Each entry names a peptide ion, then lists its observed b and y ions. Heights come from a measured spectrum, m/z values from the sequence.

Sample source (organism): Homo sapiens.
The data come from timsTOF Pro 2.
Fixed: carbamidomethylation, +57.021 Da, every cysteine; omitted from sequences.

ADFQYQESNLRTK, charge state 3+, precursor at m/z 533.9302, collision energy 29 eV
mz:359.714 int:57 [y_6 2+]
mz:404.262 int:56 [y_3]
mz:424.235 int:70 [y_7 2+]
mz:517.346 int:55 [y_4]
mz:569.796 int:88 [y_9 2+]
mz:631.389 int:32 [y_5]
mz:633.826 int:100 [y_10 2+]
mz:676.815 int:86 [b_11 2+]
mz:707.360 int:57 [y_11 2+]
mz:718.421 int:70 [y_6]
mz:753.320 int:48 [b_6]
mz:764.873 int:16 [y_12 2+]
mz:847.463 int:38 [y_7]
mz:975.522 int:56 [y_8]
mz:1138.585 int:47 [y_9]

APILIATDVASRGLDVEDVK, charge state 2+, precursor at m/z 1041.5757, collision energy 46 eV
mz:361.208 int:25 [y_3]
mz:395.265 int:73 [b_4]
mz:508.349 int:64 [b_5]
mz:579.386 int:99 [b_6]
mz:589.319 int:77 [y_5]
mz:680.434 int:100 [b_7]
mz:704.346 int:65 [y_6]
mz:795.461 int:45 [b_8]
mz:874.452 int:35 [y_8]
mz:894.529 int:23 [b_9]
mz:1188.622 int:62 [y_11]
mz:1265.721 int:17 [b_13]
mz:1287.690 int:19 [y_12]
mz:1503.765 int:55 [y_14]
mz:1592.901 int:59 [b_16]
mz:1687.886 int:28 [y_16]

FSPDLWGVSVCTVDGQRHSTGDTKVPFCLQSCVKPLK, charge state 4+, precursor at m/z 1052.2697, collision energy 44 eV
mz:235.108 int:43 [b_2]
mz:260.197 int:57 [y_2]
mz:357.250 int:39 [y_3]
mz:447.187 int:72 [b_4]
mz:560.271 int:69 [b_5]
mz:746.351 int:100 [b_6]
mz:803.372 int:57 [b_7]
mz:902.441 int:84 [b_8]
mz:1476.770 int:23 [y_12]

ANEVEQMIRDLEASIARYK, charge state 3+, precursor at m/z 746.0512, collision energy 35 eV
mz:315.130 int:64 [b_3]
mz:369.219 int:78 [y_6 2+]
mz:414.198 int:49 [b_4]
mz:469.259 int:54 [y_8 2+]
mz:525.801 int:64 [y_9 2+]
mz:537.314 int:51 [y_4]
mz:593.780 int:66 [b_10 2+]
mz:650.398 int:37 [y_5]
mz:661.365 int:17 [y_11 2+]
mz:714.843 int:56 [b_12 2+]
mz:717.907 int:20 [y_12 2+]
mz:737.430 int:60 [y_6]
mz:750.362 int:100 [b_13 2+]
mz:783.427 int:39 [y_13 2+]
mz:793.878 int:34 [b_14 2+]
mz:802.340 int:40 [b_7]
mz:808.468 int:83 [y_7]
mz:847.456 int:68 [y_14 2+]
mz:850.420 int:89 [b_15 2+]
mz:911.978 int:69 [y_15 2+]
mz:937.510 int:28 [y_8]
mz:961.512 int:60 [y_16 2+]
mz:963.989 int:13 [b_17 2+]
mz:1026.033 int:50 [y_17 2+]
mz:1045.520 int:53 [b_18 2+]
mz:1050.594 int:23 [y_9]
mz:1186.552 int:24 [b_10]

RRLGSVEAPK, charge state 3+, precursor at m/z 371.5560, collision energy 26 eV
mz:244.166 int:48 [y_2]
mz:285.677 int:46 [b_5 2+]
mz:335.211 int:100 [b_6 2+]
mz:399.733 int:85 [b_7 2+]
mz:435.251 int:74 [b_8 2+]
mz:444.245 int:23 [y_4]
mz:483.315 int:27 [b_4]
mz:570.347 int:37 [b_5]
mz:630.346 int:44 [y_6]
mz:669.415 int:48 [b_6]
mz:798.458 int:40 [b_7]
mz:800.451 int:11 [y_8]
mz:869.495 int:17 [b_8]

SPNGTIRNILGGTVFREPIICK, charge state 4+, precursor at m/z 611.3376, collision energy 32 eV
mz:307.143 int:13 [y_2]
mz:420.228 int:63 [y_3]
mz:420.720 int:100 [b_8 2+]
mz:477.262 int:63 [b_9 2+]
mz:533.804 int:77 [b_10 2+]
mz:581.326 int:76 [y_9 2+]
mz:590.825 int:26 [b_12 2+]
mz:630.364 int:42 [y_5]
mz:688.871 int:88 [y_12 2+]
mz:690.883 int:28 [b_14 2+]
mz:726.389 int:40 [b_7]
mz:745.413 int:55 [y_13 2+]
mz:840.432 int:46 [b_8]
mz:915.508 int:34 [y_7]
mz:953.516 int:51 [b_9]
mz:1066.600 int:56 [b_10]
mz:1072.604 int:42 [y_19 2+]
mz:1161.645 int:12 [y_9]

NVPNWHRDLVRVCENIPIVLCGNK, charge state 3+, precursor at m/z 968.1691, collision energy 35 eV
mz:478.208 int:100 [y_4]
mz:694.371 int:82 [b_11 2+]
mz:803.444 int:57 [y_7]
mz:888.442 int:79 [b_14 2+]
mz:942.513 int:85 [y_16 2+]
mz:1013.581 int:55 [y_9]
mz:1019.481 int:40 [b_8]
mz:1107.073 int:68 [b_18 2+]
mz:1156.608 int:76 [b_19 2+]
mz:1213.150 int:52 [b_20 2+]
mz:1387.734 int:21 [b_11]

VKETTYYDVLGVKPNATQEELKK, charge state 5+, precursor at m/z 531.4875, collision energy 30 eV
mz:275.208 int:62 [y_2]
mz:458.261 int:17 [b_4]
mz:517.334 int:18 [y_4]
mz:530.785 int:45 [y_9 2+]
mz:550.269 int:55 [b_9 2+]
mz:559.309 int:80 [b_5]
mz:579.312 int:100 [y_10 2+]
mz:635.322 int:78 [b_11 2+]
mz:643.359 int:77 [y_11 2+]
mz:646.377 int:45 [y_5]
mz:692.893 int:73 [y_12 2+]
mz:721.404 int:38 [y_13 2+]
mz:722.372 int:66 [b_6]
mz:777.946 int:56 [y_14 2+]
mz:875.483 int:62 [y_7]
mz:946.520 int:41 [y_8]
mz:1000.462 int:42 [b_8]
mz:1099.531 int:23 [b_9]
mz:1157.616 int:24 [y_10]
mz:1285.711 int:40 [y_11]